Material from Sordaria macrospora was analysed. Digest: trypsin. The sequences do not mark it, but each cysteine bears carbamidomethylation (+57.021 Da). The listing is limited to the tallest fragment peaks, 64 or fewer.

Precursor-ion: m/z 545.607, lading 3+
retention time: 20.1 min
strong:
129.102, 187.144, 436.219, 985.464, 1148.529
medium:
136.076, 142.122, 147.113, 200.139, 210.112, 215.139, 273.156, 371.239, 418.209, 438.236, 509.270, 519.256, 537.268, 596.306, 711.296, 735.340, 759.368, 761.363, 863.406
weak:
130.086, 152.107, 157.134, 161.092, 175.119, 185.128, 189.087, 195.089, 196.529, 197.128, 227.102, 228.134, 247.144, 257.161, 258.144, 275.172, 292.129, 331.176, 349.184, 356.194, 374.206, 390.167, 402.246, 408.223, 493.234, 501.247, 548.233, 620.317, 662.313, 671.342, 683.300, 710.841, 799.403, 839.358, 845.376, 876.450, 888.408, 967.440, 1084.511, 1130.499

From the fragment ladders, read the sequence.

The neutral mass of the precursor (m/z 545.607, 3+) is 1633.799 Da.

y ions, from the C-terminus, starting at water plus a proton (19.018):
y1 147.113: +128.095 = K
y2 275.172: +128.059 = Q
y3 438.236: +163.064 = Y
y4 509.270: +71.034 = A
y5 596.306: +87.036 = S
y6 759.368: +163.062 = Y
y7 888.408: +129.040 = E
y8 985.464: +97.056 = P
y9 1148.529: +163.065 = Y
What is left from the last y ion to MH+: 486.28 = an unread stretch

Reading the b ions from the N-terminus, with a proton (1.007) as the start:
b2 215.139: +214.132 = a mass that would fit L/I + T
b 876.450: +661.311 = an unread stretch

From b 215.139, y 1148.529 and the neutral mass: 272.15 = an unread stretch

Result: <gap 214.132><gap 272.15>YPEYSAYQK, incomplete where a mass is shown.

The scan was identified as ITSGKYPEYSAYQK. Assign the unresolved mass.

- IT: calculated 214.132, observed 214.132
- SGK: calculated 272.148, observed 272.15
Whole peptide: calculated 1633.799 Da, measured 1633.799.

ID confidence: almost certain
Fragment assignments:
985.464	y8
129.102	y1-H2O
436.219	internal SGKY
187.144	a2
1148.529	y9
136.076	imm. Y
759.368	y6
215.139	b2
596.306	y5
273.156	internal SGK
509.270	y4
438.236	y3
147.113	y1
711.296	internal PEYSAY
761.363	y13++
888.408	y7
227.102	internal PE
130.086	y1-NH3
258.144	y2-NH3
374.206	b7++
390.167	internal YPE
275.172	y2
548.233	internal PEYSA
257.161	y2-H2O
710.841	y12++
292.129	internal YQ
197.128	b2-H2O
876.450	b8
189.087	internal TS
349.184	internal GKY
493.234	y8++
161.092	internal TS-CO